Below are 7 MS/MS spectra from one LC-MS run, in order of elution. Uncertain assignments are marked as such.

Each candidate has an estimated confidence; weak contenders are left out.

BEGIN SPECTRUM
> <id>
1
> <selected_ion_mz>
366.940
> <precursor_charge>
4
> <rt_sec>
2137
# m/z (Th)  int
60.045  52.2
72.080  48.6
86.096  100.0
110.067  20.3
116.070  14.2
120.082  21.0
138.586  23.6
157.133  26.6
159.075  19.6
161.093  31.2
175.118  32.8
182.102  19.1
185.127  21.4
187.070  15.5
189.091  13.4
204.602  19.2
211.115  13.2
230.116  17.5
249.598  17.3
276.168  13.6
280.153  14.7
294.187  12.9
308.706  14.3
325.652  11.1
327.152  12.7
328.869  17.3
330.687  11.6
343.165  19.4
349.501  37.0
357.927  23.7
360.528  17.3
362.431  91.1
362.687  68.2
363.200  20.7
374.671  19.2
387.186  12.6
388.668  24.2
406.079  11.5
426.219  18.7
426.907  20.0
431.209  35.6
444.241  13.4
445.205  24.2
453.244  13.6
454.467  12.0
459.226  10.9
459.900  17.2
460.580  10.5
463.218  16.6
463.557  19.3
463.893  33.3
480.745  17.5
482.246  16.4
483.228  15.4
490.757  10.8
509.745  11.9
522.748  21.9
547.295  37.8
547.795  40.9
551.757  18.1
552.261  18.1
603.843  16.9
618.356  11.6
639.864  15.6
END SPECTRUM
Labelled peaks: no ion series assigned
Putative peptide: unknown

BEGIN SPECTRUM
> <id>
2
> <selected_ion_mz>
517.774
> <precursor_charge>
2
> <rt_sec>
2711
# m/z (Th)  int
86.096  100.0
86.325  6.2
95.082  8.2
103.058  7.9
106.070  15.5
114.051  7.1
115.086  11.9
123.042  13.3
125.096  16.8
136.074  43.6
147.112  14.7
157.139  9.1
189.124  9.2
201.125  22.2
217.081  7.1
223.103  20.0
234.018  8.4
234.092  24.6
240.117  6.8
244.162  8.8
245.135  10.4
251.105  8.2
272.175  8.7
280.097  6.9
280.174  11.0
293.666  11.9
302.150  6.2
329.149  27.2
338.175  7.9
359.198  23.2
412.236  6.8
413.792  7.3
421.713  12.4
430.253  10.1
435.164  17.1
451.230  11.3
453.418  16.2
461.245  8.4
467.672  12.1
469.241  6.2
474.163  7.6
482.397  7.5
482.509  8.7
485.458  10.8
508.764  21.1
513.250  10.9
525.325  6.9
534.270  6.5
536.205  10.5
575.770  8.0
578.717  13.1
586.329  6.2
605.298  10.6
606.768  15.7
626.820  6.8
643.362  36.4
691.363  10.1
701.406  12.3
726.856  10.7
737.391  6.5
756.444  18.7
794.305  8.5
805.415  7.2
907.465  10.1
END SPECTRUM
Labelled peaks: 147.112 [y1] | 643.362 [y5] | 756.444 [y6] | 605.298 [b5] | 508.764 [precursor-18^2] | 86.096 [L/I immonium] | 136.074 [Y immonium]
Putative peptide: (+27.99)-SYLGRPWK, probability 0.55

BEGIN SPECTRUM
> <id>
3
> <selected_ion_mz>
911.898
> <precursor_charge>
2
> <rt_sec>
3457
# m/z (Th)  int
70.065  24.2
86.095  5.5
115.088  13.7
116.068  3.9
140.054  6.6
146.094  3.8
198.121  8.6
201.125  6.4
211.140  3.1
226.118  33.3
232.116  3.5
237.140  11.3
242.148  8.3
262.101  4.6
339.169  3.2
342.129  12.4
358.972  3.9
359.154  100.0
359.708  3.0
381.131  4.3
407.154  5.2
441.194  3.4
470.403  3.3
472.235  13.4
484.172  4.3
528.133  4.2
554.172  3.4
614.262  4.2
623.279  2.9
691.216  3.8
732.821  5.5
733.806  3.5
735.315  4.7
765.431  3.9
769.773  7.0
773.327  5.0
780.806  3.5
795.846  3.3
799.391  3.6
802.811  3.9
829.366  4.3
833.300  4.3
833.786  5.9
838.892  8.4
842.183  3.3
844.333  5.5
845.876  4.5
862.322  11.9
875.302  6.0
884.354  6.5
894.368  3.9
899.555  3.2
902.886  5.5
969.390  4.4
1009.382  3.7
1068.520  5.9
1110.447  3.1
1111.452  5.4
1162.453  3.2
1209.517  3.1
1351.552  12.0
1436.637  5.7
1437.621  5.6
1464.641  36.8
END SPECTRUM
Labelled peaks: 262.101 [y2] | 359.154 [y3] | 472.235 [y4] | 894.368 [y8] | 1110.447 [y10] | 1209.517 [y11] | 1351.552 [b12] | 1464.641 [b13] | 342.129 [y3-17] | 201.125 [a2] | 1436.637 [a13] | 902.886 [precursor-18^2] | 198.121 [internal-PQ-28] | 226.118 [internal-PQ] | 242.148 [internal-LQ] | 70.065 [P immonium] | 86.095 [L/I immonium]
Putative peptide: DLQQEVTDGDVEIPQD and a sodium ion in place of a proton (+21.982 Da), position not fixed by the fragments, probability 0.40

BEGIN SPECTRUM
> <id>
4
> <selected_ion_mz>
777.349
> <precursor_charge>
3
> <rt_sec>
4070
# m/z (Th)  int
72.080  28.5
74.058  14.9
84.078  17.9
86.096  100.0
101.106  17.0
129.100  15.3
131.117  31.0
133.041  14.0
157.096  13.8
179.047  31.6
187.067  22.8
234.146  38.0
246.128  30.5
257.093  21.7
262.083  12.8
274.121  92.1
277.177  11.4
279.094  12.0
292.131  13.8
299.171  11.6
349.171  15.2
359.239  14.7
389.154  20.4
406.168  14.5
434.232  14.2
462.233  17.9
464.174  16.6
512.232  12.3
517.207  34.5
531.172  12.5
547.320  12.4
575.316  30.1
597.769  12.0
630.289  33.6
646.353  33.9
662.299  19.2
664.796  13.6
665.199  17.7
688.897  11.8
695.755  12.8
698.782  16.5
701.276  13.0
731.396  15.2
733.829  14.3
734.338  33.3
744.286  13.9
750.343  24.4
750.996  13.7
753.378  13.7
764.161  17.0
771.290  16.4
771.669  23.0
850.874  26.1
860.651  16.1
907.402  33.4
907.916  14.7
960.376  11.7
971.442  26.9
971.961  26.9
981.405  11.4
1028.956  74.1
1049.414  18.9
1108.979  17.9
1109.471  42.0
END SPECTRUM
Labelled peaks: 234.146 [y2] | 349.171 [y3] | 734.338 [y7] | 850.874 [y16^2] | 907.402 [y17^2] | 971.442 [y18^2] | 1028.956 [y19^2] | 1108.979 [y20^2] | 274.121 [b2] | 389.154 [b3] | 517.207 [b4] | 630.289 [b5] | 129.100 [y1-18] | 246.128 [a2] | 771.669 [precursor-17^3] | 72.080 [V immonium] | 86.096 [L/I immonium] | 101.106 [K immonium] | 1109.471 [y20^2 13C]
Putative peptide: LC(+57.02)DQISDAVLDAC(+57.02)LAQDADSK plus a sodium ion in place of a proton (+21.982 Da), site not determined, probability 0.40

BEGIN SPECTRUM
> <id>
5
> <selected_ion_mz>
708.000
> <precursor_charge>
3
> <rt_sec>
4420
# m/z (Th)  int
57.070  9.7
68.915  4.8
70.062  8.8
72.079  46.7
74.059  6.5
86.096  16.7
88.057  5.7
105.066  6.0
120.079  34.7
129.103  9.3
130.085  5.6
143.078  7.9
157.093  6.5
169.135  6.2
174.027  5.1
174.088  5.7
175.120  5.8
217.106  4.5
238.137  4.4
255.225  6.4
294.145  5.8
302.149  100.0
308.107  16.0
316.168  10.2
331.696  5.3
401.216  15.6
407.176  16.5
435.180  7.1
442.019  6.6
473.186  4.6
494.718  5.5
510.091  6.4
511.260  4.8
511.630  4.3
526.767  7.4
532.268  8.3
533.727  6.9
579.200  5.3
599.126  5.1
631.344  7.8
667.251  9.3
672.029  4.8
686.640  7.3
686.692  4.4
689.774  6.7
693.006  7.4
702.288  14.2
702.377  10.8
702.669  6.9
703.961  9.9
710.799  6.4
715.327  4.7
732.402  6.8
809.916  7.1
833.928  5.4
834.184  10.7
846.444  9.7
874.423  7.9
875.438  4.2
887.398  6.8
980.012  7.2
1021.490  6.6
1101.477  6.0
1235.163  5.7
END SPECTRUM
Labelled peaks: 175.120 [y1] | 532.268 [y4] | 631.344 [y5] | 316.168 [y5^2] | 702.377 [y6] | 874.423 [y8] | 1021.490 [y9] | 511.260 [y9^2] | 1101.477 [b11] | 710.799 [b14^2] | 702.288 [b14-17^2] | 72.079 [V immonium] | 86.096 [L/I immonium] | 120.079 [F immonium]
Putative peptide: AAAALHDCFSNFGDAVDEIR, probability 0.60

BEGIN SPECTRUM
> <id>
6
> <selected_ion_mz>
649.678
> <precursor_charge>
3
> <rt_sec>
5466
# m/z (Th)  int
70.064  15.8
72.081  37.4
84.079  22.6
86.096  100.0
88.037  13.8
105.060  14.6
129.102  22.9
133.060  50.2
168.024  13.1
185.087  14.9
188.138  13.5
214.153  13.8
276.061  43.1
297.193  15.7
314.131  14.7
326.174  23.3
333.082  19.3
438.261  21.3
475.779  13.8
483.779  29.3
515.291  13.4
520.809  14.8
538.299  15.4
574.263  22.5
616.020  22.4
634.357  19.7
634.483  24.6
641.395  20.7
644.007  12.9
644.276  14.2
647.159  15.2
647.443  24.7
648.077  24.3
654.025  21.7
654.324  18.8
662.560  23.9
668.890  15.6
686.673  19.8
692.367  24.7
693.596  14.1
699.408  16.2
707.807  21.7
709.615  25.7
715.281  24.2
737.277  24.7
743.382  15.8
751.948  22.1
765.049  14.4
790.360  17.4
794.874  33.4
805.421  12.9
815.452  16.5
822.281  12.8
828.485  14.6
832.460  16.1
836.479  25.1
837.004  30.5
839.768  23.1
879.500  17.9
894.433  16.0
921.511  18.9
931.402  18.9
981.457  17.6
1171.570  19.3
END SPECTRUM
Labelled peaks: no ion series assigned
Putative peptide: not identified

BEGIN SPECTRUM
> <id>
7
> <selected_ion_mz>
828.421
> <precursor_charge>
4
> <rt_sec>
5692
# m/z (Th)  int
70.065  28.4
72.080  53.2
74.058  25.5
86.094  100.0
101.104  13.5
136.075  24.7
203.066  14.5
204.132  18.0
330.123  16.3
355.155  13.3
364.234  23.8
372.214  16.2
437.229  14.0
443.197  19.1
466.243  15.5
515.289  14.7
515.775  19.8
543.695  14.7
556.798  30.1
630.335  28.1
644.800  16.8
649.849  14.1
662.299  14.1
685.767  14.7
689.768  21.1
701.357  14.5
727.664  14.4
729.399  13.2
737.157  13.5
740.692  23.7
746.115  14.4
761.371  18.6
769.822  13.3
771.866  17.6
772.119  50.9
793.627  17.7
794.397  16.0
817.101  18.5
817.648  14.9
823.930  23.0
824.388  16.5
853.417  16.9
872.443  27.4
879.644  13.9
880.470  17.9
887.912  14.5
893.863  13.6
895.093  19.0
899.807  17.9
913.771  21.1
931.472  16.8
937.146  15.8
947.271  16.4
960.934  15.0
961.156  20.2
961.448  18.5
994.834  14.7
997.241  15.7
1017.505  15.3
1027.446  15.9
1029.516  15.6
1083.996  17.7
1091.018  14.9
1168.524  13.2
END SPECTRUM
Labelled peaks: no ion series assigned
Putative peptide: no confident match

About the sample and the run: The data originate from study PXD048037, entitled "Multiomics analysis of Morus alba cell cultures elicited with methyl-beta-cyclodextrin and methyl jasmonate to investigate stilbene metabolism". Sample organism: Morus alba. Morus alba cell suspension cultures were elicited with methyl-beta-cyclodextrin plus methyl jasmonate to study stilbene biosynthesis. Elicited and control cultures were sampled over a time course, and label-free proteomics was run at 24, 48 and 72 hours alongside RNA-seq used to reannotate the genome. Conditions of this sample: material: suspension culture cells; extract: total protein, phenol extraction, tryptic digest; treatment: control (unelicited); time: 72 h. Cleavage enzyme: trypsin. MS2 spectra: CID, acquired on 6550 iFunnel Q-TOF LC/MS.